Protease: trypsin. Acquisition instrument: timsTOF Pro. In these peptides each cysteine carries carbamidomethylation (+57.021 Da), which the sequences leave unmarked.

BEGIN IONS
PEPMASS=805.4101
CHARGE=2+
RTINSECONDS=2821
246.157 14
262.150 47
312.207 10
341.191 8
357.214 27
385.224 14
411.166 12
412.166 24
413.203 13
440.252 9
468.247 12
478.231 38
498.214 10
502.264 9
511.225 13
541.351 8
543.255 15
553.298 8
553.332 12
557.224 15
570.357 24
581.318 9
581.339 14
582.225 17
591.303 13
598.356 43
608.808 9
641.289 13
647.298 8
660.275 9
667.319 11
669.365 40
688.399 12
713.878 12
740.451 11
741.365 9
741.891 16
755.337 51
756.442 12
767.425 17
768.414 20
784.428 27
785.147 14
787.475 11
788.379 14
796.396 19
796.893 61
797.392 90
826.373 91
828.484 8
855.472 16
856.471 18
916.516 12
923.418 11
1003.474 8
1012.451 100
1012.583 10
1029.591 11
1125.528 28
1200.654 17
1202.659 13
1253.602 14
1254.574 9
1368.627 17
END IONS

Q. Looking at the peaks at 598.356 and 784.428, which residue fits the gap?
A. The difference is 186.072, which corresponds to tryptophan (W), residue mass 186.079.

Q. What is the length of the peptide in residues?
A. 13 amino acid residues.

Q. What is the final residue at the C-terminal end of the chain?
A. Arginine, symbol R.

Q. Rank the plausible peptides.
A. KIDQLWANYTDSR
Est. probability: 99%
Alternative assignments: -

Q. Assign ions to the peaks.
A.
y2: 262.150
b3: 357.214
b4-NH3: 468.247
y4: 478.231
y8-NH3^2: 498.214
internal-DQLW: 543.255
b5-NH3: 581.339
b5: 598.356
b10-NH3^2: 608.808
y5: 641.289
y12^2: 741.365
y6: 755.337
a6: 756.442
b6: 784.428
precursor-H2O^2: 796.396
precursor-NH3^2: 796.893
precursor-NH3^2+i: 797.392
y7: 826.373
b7: 855.472
y8: 1012.451
y9: 1125.528
y10: 1253.602
y11: 1368.627

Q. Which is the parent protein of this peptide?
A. Defective in cullin neddylation protein (EDS130_LOCUS8636, A0A813XLF4, Adineta ricciae), residues 84 to 96 (shared; other genes: 1).

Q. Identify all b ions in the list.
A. b3, b5, b6 and b7.

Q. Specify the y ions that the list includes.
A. y2, y4, y5, y6, y7, y8, y9, y10, y11 and y12.